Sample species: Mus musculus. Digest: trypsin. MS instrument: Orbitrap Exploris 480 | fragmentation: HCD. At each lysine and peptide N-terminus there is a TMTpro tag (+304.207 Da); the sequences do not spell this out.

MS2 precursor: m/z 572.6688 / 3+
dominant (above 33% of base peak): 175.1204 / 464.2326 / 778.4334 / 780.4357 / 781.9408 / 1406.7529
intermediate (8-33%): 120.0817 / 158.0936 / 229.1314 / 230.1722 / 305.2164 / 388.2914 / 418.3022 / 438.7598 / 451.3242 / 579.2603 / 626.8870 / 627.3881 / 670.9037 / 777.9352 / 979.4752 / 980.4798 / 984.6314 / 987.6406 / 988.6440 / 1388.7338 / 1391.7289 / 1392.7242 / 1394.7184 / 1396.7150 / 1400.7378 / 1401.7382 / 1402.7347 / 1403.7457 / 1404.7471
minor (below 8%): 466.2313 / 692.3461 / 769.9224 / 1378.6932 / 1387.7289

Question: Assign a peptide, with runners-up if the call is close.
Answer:
- KTWLDSMAR (confident, 99%)

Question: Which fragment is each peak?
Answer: 464.2326: y4+ | 175.1204: y1+ | 627.3881: b5++ isotope | 305.2164: tag ion | 626.8870: b5++ | 980.4798: y8+ isotope | 979.4752: y8+ | 229.1314: y2-NH3+ | 158.0936: y1-NH3+ | 579.2603: y5+ | 692.3461: y6+

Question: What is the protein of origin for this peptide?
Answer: Dedicator of cytokinesis protein 9 (Dock9, Q8BIK4), residues 1624 to 1632.

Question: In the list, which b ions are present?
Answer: b5.